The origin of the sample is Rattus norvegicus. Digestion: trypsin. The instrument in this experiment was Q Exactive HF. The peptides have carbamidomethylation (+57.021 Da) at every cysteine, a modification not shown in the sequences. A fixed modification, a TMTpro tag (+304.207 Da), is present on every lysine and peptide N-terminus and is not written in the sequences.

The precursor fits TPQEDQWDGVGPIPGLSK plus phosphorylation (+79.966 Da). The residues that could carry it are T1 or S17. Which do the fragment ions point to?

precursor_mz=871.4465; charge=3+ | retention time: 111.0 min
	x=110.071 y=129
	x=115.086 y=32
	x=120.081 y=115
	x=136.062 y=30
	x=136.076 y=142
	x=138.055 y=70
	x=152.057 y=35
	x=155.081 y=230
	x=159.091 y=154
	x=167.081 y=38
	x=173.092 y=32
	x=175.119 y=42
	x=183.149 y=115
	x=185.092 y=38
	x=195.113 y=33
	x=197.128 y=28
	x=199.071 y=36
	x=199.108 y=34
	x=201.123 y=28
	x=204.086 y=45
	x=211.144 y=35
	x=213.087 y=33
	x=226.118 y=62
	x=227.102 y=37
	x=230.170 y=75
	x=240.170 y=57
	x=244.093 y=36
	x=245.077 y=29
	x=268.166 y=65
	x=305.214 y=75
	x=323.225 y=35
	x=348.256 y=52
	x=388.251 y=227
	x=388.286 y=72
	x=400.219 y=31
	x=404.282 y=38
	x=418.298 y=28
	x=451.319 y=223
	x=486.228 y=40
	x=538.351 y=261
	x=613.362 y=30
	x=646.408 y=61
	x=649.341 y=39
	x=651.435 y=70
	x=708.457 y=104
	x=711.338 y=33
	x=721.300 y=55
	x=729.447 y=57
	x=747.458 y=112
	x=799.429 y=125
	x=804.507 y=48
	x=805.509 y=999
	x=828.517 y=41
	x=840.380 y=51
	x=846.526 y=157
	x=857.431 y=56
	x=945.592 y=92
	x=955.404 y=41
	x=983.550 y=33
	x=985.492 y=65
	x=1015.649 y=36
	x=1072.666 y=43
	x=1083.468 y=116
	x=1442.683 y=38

T1 bears the modification, and the peptide is T(+79.97)PQEDQWDGVGPIPGLSK. Compatible with y2 at 538.351, y5 at 805.509 and b6 at 1083.468: T1. Not compatible: S17.

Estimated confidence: 0.99
Peak assignments: 155.081 internal-GP; 159.091 imm. W; 183.149 internal-PI-CO; 201.123 internal-LS; 211.144 internal-PI; 226.118 internal-PQ; 244.093 internal-DQ; 245.077 internal-ED; 268.166 internal-GPI; 305.214 intact tag; 451.319 y1; 486.228 b1; 538.351 y2; 613.362 b3-H3PO4; 651.435 y3; 708.457 y4; 711.338 b3; 805.509 y5; 840.380 b4; 857.431 b5-H3PO4; 955.404 b5; 985.492 b6-H3PO4; 1015.649 y7; 1072.666 y8; 1083.468 b6; 1442.683 b10-H3PO4